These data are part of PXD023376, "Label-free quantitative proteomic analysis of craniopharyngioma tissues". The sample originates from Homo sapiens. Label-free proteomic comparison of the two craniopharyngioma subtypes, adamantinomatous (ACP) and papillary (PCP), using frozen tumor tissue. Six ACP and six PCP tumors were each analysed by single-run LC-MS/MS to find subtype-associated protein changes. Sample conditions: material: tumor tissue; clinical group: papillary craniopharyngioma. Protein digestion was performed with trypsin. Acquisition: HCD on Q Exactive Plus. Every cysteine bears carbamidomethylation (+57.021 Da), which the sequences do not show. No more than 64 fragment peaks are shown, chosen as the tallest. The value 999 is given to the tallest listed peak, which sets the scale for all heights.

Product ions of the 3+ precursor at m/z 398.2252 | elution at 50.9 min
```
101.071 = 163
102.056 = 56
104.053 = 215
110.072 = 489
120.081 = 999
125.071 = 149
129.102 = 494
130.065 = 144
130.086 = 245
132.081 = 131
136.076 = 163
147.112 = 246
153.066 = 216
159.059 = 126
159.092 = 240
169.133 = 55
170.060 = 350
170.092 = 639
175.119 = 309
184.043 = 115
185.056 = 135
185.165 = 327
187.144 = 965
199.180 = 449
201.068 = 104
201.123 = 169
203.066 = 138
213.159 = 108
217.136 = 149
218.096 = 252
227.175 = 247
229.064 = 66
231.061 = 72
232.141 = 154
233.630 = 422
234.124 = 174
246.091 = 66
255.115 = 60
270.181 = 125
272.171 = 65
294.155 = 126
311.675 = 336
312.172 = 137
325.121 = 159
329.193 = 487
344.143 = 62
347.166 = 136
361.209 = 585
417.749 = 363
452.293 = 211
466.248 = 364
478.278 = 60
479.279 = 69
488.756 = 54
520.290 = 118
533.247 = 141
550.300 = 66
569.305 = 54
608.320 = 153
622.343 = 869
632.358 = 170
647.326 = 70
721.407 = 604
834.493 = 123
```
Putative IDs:
  MNILFLQWK (prob. 80%)
  anything else (prob. 20%)
Annotated peaks: {"147.112": "y1", "721.407": "y5", "361.209": "y5++", "834.493": "y6", "417.749": "y6++", "246.091": "b2", "129.102": "y1-H2O", "130.086": "y1-NH3", "229.064": "b2-NH3", "218.096": "a2", "101.071": "imm. Q", "104.053": "imm. M", "120.081": "imm. F", "159.092": "imm. W"}